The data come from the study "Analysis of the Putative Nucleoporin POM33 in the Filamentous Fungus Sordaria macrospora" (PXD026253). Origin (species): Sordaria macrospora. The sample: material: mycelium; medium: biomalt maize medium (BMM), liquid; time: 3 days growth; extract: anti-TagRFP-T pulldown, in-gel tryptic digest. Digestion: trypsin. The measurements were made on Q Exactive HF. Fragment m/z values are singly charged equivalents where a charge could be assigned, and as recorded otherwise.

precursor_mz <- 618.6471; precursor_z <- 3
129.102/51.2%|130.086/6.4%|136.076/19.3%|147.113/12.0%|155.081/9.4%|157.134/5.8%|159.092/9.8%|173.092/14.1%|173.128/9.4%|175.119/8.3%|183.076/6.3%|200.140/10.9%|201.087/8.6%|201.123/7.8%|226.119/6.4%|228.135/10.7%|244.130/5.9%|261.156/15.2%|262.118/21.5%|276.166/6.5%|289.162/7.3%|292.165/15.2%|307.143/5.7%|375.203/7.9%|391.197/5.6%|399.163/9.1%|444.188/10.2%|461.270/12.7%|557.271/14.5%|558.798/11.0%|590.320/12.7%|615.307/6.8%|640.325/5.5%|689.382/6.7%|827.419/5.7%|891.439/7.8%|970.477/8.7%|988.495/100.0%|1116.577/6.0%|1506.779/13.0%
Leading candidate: EAFNIYKPSDVESINK (99%)
Elemental formula: C83H128N20O28 | Monoisotopic mass: 1852.9207 Da | Error: -0.7 ppm | Intensity explained: 85% | Bonds covered: 11 of 15 | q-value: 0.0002 | Precursor neutral mass: 1852.919 Da | Order not fixed by the main ion series: E1-A2, N4-I5, S9-D10, S13-I14
Fragment annotation: [(988.50, "y(9)+"), (129.10, "y(1)-H2O+"), (262.12, "int. FN"), (136.08, "immonium Y"), (292.17, "int. YK"), (261.16, "y(2)+"), (557.27, "b(5)-H2O+"), (173.09, "a(2)+"), (1506.78, "y(13)+"), (461.27, "y(4)+"), (590.32, "y(5)+"), (147.11, "y(1)+"), (558.80, "y(10)++"), (200.14, "int. NI-CO"), (228.14, "int. NI"), (444.19, "b(4)-H2O+"), (173.13, "int. SI-CO"), (970.48, "y(9)-H2O+"), (201.09, "b(2)+"), (375.20, "int. FNI"), (891.44, "y(8)+"), (201.12, "int. SI"), (689.38, "y(6)+"), (130.09, "y(1)-NH3+"), (183.08, "b(2)-H2O+"), (1116.58, "y(10)+"), (244.13, "y(2)-NH3+"), (827.42, "y(14)++"), (391.20, "int. NIY"), (640.33, "y(11)++")]